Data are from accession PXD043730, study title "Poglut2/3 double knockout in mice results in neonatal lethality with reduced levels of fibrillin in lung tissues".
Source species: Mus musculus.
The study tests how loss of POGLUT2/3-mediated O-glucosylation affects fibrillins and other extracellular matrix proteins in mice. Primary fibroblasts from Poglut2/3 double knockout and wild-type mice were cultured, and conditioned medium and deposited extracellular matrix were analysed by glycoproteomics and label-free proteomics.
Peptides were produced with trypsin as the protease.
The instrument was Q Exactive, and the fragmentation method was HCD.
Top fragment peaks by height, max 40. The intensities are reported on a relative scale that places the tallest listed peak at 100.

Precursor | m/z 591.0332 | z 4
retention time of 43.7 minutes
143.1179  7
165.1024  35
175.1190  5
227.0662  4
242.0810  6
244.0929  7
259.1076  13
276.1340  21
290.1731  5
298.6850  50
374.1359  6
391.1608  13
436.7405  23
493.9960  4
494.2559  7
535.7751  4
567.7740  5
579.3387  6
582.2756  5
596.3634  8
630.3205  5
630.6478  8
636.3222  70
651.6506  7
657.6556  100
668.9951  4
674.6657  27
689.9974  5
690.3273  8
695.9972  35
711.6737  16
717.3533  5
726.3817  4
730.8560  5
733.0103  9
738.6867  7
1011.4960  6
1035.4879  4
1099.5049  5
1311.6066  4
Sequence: FQDPQREPTQM[+15.9949]DFEPPRAR 0.99
Modifications: oxidation on M11
Formula: C101H153N31O33S
Precursor mass error: +2.9 ppm
Backbone bonds with an ion: 9 of 18
Source protein: Carboxypeptidase Z (Cpz, Q8R4V4)
Position in protein: 607-625
Taxon: Mus musculus
Measured neutral mass: 2360.104 Da
Fragment assignments:
143.1179  7 = n/a
165.1024  35 = n/a
175.1190  5 = y1
227.0662  4 = n/a
242.0810  6 = n/a
244.0929  7 = internal-QD
259.1076  13 = b2-NH3
276.1340  21 = b2
290.1731  5 = y5-NH3(2+)
298.6850  50 = y5(2+)
374.1359  6 = b3-NH3
391.1608  13 = b3
436.7405  23 = y7(2+)
493.9960  4 = n/a
494.2559  7 = y8(2+)
535.7751  4 = y9-CH4SO(2+)
567.7740  5 = y9(2+)
579.3387  6 = y5-NH3
582.2756  5 = n/a
596.3634  8 = y5
630.3205  5 = n/a
630.6478  8 = n/a
636.3222  70 = n/a
651.6506  7 = n/a
657.6556  100 = y16(3+)
668.9951  4 = n/a
674.6657  27 = n/a
689.9974  5 = n/a
690.3273  8 = n/a
695.9972  35 = y17(3+)
711.6737  16 = n/a
717.3533  5 = n/a
726.3817  4 = n/a
730.8560  5 = y12(2+)
733.0103  9 = n/a
738.6867  7 = y18(3+)
1011.4960  6 = n/a
1035.4879  4 = n/a
1099.5049  5 = n/a
1311.6066  4 = n/a